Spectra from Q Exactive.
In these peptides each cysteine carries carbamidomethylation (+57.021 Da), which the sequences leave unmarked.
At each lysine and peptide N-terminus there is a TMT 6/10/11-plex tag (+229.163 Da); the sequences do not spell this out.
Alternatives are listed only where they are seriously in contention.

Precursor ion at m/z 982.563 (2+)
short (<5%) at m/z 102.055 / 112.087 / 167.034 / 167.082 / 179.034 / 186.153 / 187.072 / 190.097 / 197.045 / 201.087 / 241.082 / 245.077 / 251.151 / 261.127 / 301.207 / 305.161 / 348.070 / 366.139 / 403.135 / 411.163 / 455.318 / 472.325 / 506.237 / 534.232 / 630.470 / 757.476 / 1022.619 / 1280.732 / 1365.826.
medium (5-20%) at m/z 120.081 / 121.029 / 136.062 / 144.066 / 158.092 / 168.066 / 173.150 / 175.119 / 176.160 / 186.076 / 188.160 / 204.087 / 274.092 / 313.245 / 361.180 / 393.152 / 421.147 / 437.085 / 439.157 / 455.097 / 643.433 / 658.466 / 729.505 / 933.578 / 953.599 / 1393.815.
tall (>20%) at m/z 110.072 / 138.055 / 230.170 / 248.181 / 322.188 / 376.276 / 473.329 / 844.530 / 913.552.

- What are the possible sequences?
  AKADS[Phospho]PVNGLPK - firm

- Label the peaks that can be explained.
  473.329: y2
230.170: tag ion
844.530: b4
376.276: y1
913.552: b5-H3PO4
953.599: y7
658.466: b2
643.433: y4
1393.815: b10-H3PO4
933.578: parent-H3PO4²⁺
729.505: b3
757.476: y5
301.207: b1
630.470: a2
455.318: y2-H2O
1022.619: y8-H3PO4
1280.732: b9-H3PO4

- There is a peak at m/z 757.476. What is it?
  The signal at m/z 757.476 corresponds to y5, namely the last 5 residues (NGLPK), charge 1+.

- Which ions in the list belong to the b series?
  b1, b2, b3 and b4.

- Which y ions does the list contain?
  y1, y2, y4, y5 and y7.